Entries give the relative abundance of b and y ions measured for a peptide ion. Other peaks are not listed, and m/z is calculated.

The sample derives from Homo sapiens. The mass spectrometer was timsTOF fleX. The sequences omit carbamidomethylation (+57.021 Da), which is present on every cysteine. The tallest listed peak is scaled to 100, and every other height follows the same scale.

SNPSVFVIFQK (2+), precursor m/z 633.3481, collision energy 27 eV
[202.08]=100.00 <b2+>
[386.17]=23.43 <b4+>
[422.24]=30.64 <y3+>
[535.32]=45.95 <y4+>
[632.30]=27.93 <b6+>
[634.39]=31.54 <y5+>
[731.37]=38.75 <b7+>
[781.46]=99.12 <y6+>
[880.53]=45.95 <y7+>
[967.56]=58.54 <y8+>
[1064.61]=39.65 <y9+>

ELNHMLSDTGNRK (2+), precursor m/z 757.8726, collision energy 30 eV
[625.28]=74.61 <b5+>
[738.36]=86.57 <b6+>
[777.38]=100.00 <y7+>
[890.47]=80.62 <y8+>
[940.42]=38.79 <b8+>

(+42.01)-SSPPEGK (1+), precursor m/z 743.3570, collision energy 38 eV
[411.19]=80.18 <b4+>
[430.23]=48.27 <y4+>
[527.28]=100.00 <y5+>
[540.23]=57.76 <b5+>
[597.25]=28.44 <b6+>
[614.31]=44.82 <y6+>

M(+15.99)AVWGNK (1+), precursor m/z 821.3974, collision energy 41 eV
[318.15]=89.31 <b3+>
[504.23]=72.61 <b4+>
[504.26]=100.00 <y4+>
[603.32]=51.17 <y5+>
[675.29]=71.44 <b6+>

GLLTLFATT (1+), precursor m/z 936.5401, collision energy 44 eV
[385.24]=66.99 <b4+>
[439.22]=69.09 <y4+>
[498.33]=29.91 <b5+>
[645.40]=66.99 <b6+>
[653.35]=60.84 <y6+>
[716.43]=86.62 <b7+>
[766.43]=100.00 <y7+>
[817.48]=22.68 <b8+>

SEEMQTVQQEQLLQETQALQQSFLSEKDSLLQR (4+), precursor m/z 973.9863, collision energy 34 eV
[346.12]=64.50 <b3+>
[477.16]=50.83 <b4+>
[529.35]=33.86 <y4+>
[605.22]=58.89 <b5+>
[706.27]=37.08 <b6+>
[805.34]=86.28 <b7+>
[839.94]=61.28 <y14++>
[896.48]=100.00 <y15++>
[932.00]=55.66 <y16++>
[933.40]=29.83 <b8+>
[996.03]=56.45 <y17++>
[1046.56]=90.33 <y18++>
[1061.46]=43.55 <b9+>
[1111.08]=45.17 <y19++>
[1175.11]=33.86 <y20++>
[1190.50]=20.17 <b10+>
[1231.65]=36.28 <y21++>
[1288.19]=54.05 <y22++>

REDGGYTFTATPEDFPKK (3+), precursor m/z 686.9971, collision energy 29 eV
[430.73]=43.09 <y7++>
[481.25]=100.00 <y8++>
[514.23]=73.63 <b9++>
[515.22]=38.50 <b5+>
[519.33]=39.75 <y4+>
[600.27]=28.88 <b11++>
[634.36]=30.13 <y5+>
[678.28]=26.37 <b6+>
[763.40]=30.96 <y6+>
[779.33]=10.46 <b7+>
[860.45]=17.58 <y7+>
[926.40]=17.15 <b8+>
[961.50]=10.04 <y8+>
[1032.54]=16.74 <y9+>
[1098.49]=20.51 <b10+>
[1133.58]=12.98 <y10+>
[1199.53]=17.58 <b11+>
[1280.65]=24.68 <y11+>

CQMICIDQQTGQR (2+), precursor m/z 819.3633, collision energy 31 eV
[420.14]=92.29 <b3+>
[533.22]=80.76 <b4+>
[693.25]=19.23 <b5+>
[717.36]=100.00 <y6+>
[832.39]=44.24 <y7+>
[1105.51]=28.86 <y9+>
[1349.63]=94.24 <y11+>

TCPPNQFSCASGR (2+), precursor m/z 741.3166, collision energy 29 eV
[912.40]=82.52 <y8+>
[1026.44]=58.74 <y9+>
[1123.49]=100.00 <y10+>
[1163.46]=52.39 <b10+>
[1220.55]=55.57 <y11+>

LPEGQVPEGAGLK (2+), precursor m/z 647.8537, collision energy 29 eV
[340.19]=28.20 <b3+>
[388.26]=40.38 <y4+>
[525.27]=61.52 <b5+>
[574.32]=48.07 <y6+>
[624.34]=43.58 <b6+>
[671.37]=100.00 <y7+>
[770.44]=40.38 <y8+>
[898.50]=71.78 <y9+>
[955.52]=5.77 <y10+>
[978.49]=14.75 <b10+>
[1035.51]=25.00 <b11+>
[1084.56]=28.86 <y11+>
[1181.62]=15.38 <y12+>

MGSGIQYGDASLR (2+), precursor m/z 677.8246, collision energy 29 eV
[333.12]=81.84 <b4+>
[446.21]=65.67 <b5+>
[446.27]=10.10 <y4+>
[561.30]=98.00 <y5+>
[574.27]=65.67 <b6+>
[618.32]=62.65 <y6+>
[737.33]=71.73 <b7+>
[781.38]=54.54 <y7+>
[794.35]=79.79 <b8+>
[909.44]=100.00 <y8+>
[1022.53]=13.13 <y9+>

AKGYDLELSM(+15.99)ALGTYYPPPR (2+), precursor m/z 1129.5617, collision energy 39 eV
[369.22]=10.23 <y3+>
[629.34]=69.34 <y5+>
[648.34]=100.00 <b6+>
[792.40]=39.77 <y6+>
[977.49]=51.12 <b9+>
[1281.63]=29.54 <y11+>

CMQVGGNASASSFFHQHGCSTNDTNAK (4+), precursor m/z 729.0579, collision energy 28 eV
[420.14]=69.63 <b3+>
[519.21]=17.04 <b4+>
[633.25]=49.63 <b6+>
[666.78]=36.30 <y12++>
[735.31]=45.92 <y13++>
[747.29]=39.99 <b7+>
[808.85]=58.50 <y14++>
[818.33]=57.76 <b8+>
[882.38]=100.00 <y15++>
[923.89]=40.75 <b17++>
[925.90]=95.56 <y16++>
[969.41]=29.64 <y17++>
[1004.93]=64.45 <y18++>
[1048.45]=78.52 <y19++>
[1063.43]=15.55 <b11+>
[1067.44]=20.00 <y10+>
[1083.97]=45.19 <y20++>
[1198.01]=35.55 <y23++>